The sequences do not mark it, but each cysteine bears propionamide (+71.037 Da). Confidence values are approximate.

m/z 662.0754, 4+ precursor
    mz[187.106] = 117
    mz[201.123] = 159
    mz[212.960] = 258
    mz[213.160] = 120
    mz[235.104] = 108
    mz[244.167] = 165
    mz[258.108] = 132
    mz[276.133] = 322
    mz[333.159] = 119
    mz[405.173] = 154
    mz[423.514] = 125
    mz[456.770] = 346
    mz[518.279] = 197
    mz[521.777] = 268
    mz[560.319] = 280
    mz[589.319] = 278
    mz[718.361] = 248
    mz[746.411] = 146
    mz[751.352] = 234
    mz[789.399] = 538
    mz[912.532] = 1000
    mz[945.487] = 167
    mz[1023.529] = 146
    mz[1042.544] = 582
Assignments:
* 518.279 = y4
* 589.319 = y5
* 718.361 = y6
* 789.399 = y7
* 945.487 = y9
* 1042.544 = y10
* 521.777 = y10^2
* 405.173 = int(FQE)
Best match: ATPTFNYQLYFQEPGVAEAELEK (prob. 90%)
Mods: none
Elemental formula: C122H177N27O39
Calculated mass: 2644.2697 Da
Precursor mass error: +1.1 ppm
From protein: Epoxide hydrolase 2 (EPHX2, F6QS88)
Protein's organism: Bos taurus
Measured neutral mass: 2644.272 Da

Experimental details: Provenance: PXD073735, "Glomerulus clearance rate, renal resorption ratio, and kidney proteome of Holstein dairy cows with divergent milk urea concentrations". Organism: Bos taurus. Experimental condition: strain: German Holstein; material: kidney cortex and medulla; medium: total mixed ration, 15% crude protein. Proteins were digested with trypsin. The data come from Q Exactive HF.